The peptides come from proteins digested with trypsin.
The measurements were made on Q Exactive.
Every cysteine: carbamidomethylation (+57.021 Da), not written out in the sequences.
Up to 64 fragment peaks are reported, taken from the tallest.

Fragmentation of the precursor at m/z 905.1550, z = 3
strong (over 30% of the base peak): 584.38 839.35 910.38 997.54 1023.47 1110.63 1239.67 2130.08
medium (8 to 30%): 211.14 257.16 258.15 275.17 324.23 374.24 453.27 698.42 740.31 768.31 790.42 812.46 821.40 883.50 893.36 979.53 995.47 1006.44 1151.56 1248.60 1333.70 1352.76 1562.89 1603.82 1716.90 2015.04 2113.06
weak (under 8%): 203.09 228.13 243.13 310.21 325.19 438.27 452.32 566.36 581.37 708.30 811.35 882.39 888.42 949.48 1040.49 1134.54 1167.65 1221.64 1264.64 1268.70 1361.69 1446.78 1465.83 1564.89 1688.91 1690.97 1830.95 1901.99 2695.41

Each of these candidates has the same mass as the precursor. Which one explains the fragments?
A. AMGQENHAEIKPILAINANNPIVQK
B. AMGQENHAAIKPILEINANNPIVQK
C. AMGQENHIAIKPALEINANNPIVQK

B.

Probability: 0.99
Peaks accounted for: 275.17 -> y2 | 374.24 -> y3 | 584.38 -> y5 | 698.42 -> y6 | 812.46 -> y7 | 883.50 -> y8 | 997.54 -> y9 | 1110.63 -> y10 | 1239.67 -> y11 | 1352.76 -> y12 | 1465.83 -> y13 | 1562.89 -> y14 | 1690.97 -> y15 | 203.09 -> b2 | 768.31 -> b7 | 839.35 -> b8 | 910.38 -> b9 | 1023.47 -> b10 | 1151.56 -> b11 | 1361.69 -> b13 | 1603.82 -> b15 | 1716.90 -> b16 | 1830.95 -> b17 | 1901.99 -> b18 | 2130.08 -> b20 | 257.16 -> y2-18 | 258.15 -> y2-17 | 893.36 -> b9-17 | 1006.44 -> b10-17 | 1134.54 -> b11-17 | 2113.06 -> b20-17 | 740.31 -> a7 | 811.35 -> a8 | 882.39 -> a9 | 995.47 -> a10 | 1333.70 -> a13 | 1688.91 -> a16 | 211.14 -> int. PI | 228.13 -> int. IN | 243.13 -> int. LE | 310.21 -> int. PIV | 324.23 -> int. PIL | 325.19 -> int. NPI | 438.27 -> int. PIVQ | 452.32 -> int. IKPI | 453.27 -> int. PILE | 566.36 -> int. PILEI